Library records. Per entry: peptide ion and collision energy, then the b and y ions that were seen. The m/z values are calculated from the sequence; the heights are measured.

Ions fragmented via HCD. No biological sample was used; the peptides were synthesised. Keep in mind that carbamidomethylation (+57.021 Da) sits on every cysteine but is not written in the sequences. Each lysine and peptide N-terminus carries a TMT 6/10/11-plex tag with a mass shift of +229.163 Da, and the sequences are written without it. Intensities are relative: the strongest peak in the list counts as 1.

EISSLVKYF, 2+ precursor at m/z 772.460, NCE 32
	359.21/0.720 b(1)
	472.30/0.330 b(2)
	559.33/0.240 b(3)
	608.39/1.000 b(7)²⁺
	646.36/0.260 b(4)
	686.41/0.490 y(3)
	689.92/0.650 b(8)²⁺
	759.45/0.470 b(5)
	785.48/0.310 y(4)
	858.51/0.540 b(6)
	898.56/0.140 y(5)
	985.59/0.180 y(6)
	1072.62/0.530 y(7)
	1185.71/0.370 y(8)

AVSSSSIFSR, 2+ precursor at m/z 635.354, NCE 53
	175.12/0.770 y(1)
	262.15/0.170 y(2)
	301.21/1.000 b(1)
	400.28/0.470 b(2)
	409.22/0.090 y(3)
	487.31/0.380 b(3)
	522.30/0.040 y(4)
	574.34/0.300 b(4)
	609.34/0.050 y(5)
	661.37/0.370 b(5)
	748.40/0.190 b(6)
	783.40/0.030 y(7)

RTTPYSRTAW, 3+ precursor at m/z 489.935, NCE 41
	193.64/0.260 b(1)²⁺
	205.10/0.560 y(1)
	244.16/0.050 b(2)²⁺
	276.13/0.120 y(2)
	294.69/0.080 b(3)²⁺
	424.75/0.210 b(5)²⁺
	440.72/0.070 y(7)²⁺
	468.26/0.170 b(6)²⁺
	533.28/0.140 y(4)
	620.32/0.720 y(5)
	783.38/0.970 y(6)
	880.43/1.000 y(7)
	935.51/0.130 b(6)
	981.48/0.100 y(8)
	1082.53/0.150 y(9)

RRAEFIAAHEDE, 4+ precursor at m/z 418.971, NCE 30
	148.06/0.150 y(1)
	248.16/0.340 b(4)³⁺
	263.09/0.130 y(2)
	297.18/0.150 b(5)³⁺
	334.87/0.050 b(6)³⁺
	358.55/0.140 b(7)³⁺
	371.73/0.190 b(4)²⁺
	427.92/0.200 b(9)³⁺
	445.26/0.160 b(5)²⁺
	470.93/0.070 b(10)³⁺
	501.81/0.130 b(6)²⁺
	509.27/0.250 b(11)³⁺
	537.32/0.490 b(7)²⁺
	572.84/1.000 b(8)²⁺
	641.37/0.070 b(9)²⁺
	671.26/0.080 y(6)

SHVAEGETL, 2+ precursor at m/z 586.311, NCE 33
	132.10/0.090 y(1)
	233.15/0.610 y(2)
	312.69/0.380 b(4)²⁺
	317.20/0.050 b(1)
	362.19/0.010 y(3)
	377.21/0.600 b(5)²⁺
	405.72/0.750 b(6)²⁺
	454.26/0.560 b(2)
	470.24/1.000 b(7)²⁺
	520.76/0.360 b(8)²⁺
	548.26/0.020 y(5)
	553.33/0.650 b(3)
	619.29/0.010 y(6)
	624.37/0.490 b(4)
	753.41/0.340 b(5)
	810.43/0.160 b(6)
	939.47/0.340 b(7)
	1040.52/0.010 b(8)

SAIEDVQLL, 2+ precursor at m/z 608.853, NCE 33
	132.10/0.060 y(1)
	245.19/0.190 y(2)
	388.24/0.050 b(2)
	501.32/0.200 b(3)
	630.37/0.140 b(4)
	745.39/1.000 b(5)
	844.46/0.390 b(6)
	972.52/0.480 b(7)

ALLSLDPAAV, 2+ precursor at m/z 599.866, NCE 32
	118.09/0.030 y(1)
	189.12/0.110 y(2)
	260.16/0.010 y(3)
	301.21/0.020 b(1)
	357.21/0.140 y(4)
	414.29/0.050 b(2)
	527.38/0.140 b(3)
	614.41/0.160 b(4)
	727.49/0.100 b(5)
	842.52/1.000 b(6)
	939.57/0.010 b(7)
	1010.61/0.080 b(8)
	1081.65/0.020 b(9)

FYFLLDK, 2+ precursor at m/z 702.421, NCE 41
	376.28/1.000 y(1)
	377.24/0.780 b(1)
	491.30/0.310 y(2)
	540.30/0.700 b(2)
	604.39/0.320 y(3)
	687.37/0.700 b(3)
	717.47/0.220 y(4)
	800.45/0.380 b(4)
	864.54/0.180 y(5)
	913.54/0.130 b(5)
	1027.60/0.150 y(6)
	1028.57/0.250 b(6)

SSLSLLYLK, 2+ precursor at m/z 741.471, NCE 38
	317.20/0.390 b(1)
	376.28/1.000 y(1)
	404.23/0.500 b(2)
	489.36/0.510 y(2)
	517.32/0.380 b(3)
	604.35/0.650 b(4)
	652.42/0.630 y(3)
	717.43/0.670 b(5)
	765.51/0.350 y(4)
	830.52/0.630 b(6)
	878.59/0.130 y(5)
	965.62/0.240 y(6)
	993.58/0.290 b(7)
	1078.71/0.080 y(7)
	1106.67/0.140 b(8)
	1165.74/0.090 y(8)

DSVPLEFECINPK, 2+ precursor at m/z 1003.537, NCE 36
	345.20/0.220 b(1)
	376.28/0.160 y(1)
	432.23/0.650 b(2)
	473.33/1.000 y(2)
	531.30/0.730 b(3)
	587.37/0.290 y(3)
	628.35/0.060 b(4)
	700.46/0.060 y(4)
	741.43/0.100 b(5)
	860.49/0.130 y(5)
	870.48/0.210 b(6)
	989.53/0.090 y(6)
	1017.55/0.060 b(7)
	1136.60/0.100 y(7)
	1146.59/0.110 b(8)
	1265.64/0.060 y(8)
	1306.62/0.100 b(9)
	1419.70/0.040 b(10)
	1475.78/0.330 y(10)
	1533.75/0.120 b(11)
	1661.88/0.010 y(12)

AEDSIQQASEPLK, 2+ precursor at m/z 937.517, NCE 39
	301.21/0.280 b(1)
	376.28/0.860 y(1)
	430.25/0.230 b(2)
	489.36/0.080 y(2)
	545.28/0.830 b(3)
	586.41/1.000 y(3)
	632.31/0.450 b(4)
	715.46/0.080 y(4)
	745.39/0.240 b(5)
	802.49/0.130 y(5)
	873.45/0.230 b(6)
	1001.51/0.160 b(7)
	1072.55/0.100 b(8)
	1129.64/0.040 y(8)
	1159.58/0.060 b(9)
	1288.62/0.070 b(10)
	1329.76/0.030 y(10)